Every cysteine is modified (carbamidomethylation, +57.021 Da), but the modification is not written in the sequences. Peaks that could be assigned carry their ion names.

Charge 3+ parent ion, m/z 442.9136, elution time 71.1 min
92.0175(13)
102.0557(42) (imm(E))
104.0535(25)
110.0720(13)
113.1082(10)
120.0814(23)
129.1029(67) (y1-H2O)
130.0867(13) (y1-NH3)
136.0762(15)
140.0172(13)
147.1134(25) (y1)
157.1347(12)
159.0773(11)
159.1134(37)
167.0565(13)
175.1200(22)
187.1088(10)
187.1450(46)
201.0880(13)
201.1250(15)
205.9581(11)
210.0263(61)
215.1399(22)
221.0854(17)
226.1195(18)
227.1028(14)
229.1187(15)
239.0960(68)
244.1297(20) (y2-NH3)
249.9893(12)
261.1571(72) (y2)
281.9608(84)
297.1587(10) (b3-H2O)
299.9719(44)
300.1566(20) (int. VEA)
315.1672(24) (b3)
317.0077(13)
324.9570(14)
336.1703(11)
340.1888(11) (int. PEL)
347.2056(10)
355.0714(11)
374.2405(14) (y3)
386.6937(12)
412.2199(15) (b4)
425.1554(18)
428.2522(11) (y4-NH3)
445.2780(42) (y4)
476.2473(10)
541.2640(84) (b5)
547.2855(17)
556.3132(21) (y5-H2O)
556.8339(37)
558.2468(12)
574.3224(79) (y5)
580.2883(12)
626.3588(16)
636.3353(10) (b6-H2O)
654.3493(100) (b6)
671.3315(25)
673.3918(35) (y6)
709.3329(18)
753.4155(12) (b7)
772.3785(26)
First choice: KGEPELVEAINK (99%)
Molecular formula: C58H99N15O20
Calculated mass: 1325.7191 Da
Error: -0.1 ppm
Cleavages seen: 9 of 11
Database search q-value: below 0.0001
Measured neutral mass: 1325.719 Da

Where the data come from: The peptides come from proteins digested with trypsin. MS instrument: Q Exactive.